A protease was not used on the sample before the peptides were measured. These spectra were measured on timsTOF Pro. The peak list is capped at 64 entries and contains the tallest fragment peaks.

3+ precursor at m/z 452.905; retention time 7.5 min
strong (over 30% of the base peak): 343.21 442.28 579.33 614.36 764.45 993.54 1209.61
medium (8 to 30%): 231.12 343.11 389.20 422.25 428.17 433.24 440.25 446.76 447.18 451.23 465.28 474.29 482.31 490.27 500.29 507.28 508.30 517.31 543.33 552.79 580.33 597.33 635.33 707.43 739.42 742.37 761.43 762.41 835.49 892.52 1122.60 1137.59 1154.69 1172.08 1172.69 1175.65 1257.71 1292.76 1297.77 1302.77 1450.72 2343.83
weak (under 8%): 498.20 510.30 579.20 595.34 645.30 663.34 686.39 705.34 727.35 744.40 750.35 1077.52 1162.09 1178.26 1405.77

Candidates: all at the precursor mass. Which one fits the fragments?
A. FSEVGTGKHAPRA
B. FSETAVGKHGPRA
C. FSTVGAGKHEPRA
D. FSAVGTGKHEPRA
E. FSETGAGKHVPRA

The answer is E, FSETGAGKHVPRA. Number of matched b and y ions: 3 for A, 5 for B, 3 for C, 2 for D and 10 for E.

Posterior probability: 0.99
Annotation: 343.21 -> y3, 422.25 -> internal GKHV, 442.28 -> y4, 446.76 -> y9²⁺, 447.18 -> b4-H2O, 552.79 -> y11-H2O²⁺, 579.33 -> y5, 707.43 -> y6, 764.45 -> y7, 835.49 -> y8, 892.52 -> y9, 993.54 -> y10, 1122.60 -> y11